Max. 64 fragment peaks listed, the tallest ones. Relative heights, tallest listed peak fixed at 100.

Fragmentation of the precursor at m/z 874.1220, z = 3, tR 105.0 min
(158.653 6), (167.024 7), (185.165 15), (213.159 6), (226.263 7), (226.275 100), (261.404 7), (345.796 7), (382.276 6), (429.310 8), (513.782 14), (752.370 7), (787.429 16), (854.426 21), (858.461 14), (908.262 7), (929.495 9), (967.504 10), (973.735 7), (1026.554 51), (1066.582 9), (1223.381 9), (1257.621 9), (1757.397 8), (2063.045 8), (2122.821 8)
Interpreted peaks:
y9 1026.554
b8 854.426
y6 787.429
a2 185.165
y9++ 513.782
y7 858.461
b9 967.504
b10 1066.582
y8 929.495
b2 213.159
Top candidate: LVDPETQALVLNADDPAAEQLLER
Conf.: 0.90
Mods: none
Chemical formula: C113H186N30O41
Calculated mass: 2619.3392 Da
Mass error: +1.9 ppm
Intensity explained: 44%
Backbone bonds with an ion: 8 of 23
From protein: Mur ligase central domain-containing protein (CHLRE_12g519900v5, A0A2K3D404)
Residues: 457-480
Species: Chlamydomonas reinhardtii
Neutral mass: 2619.344 Da

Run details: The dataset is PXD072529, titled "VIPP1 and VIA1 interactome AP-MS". The study's record names Synechocystis sp. PCC 6803 and Chlamydomonas reinhardtii. Recorded for this sample: extract: co-immunoprecipitation eluate, in-gel trypsin digest. Cleaved with trypsin. Fragment ions were generated by HCD.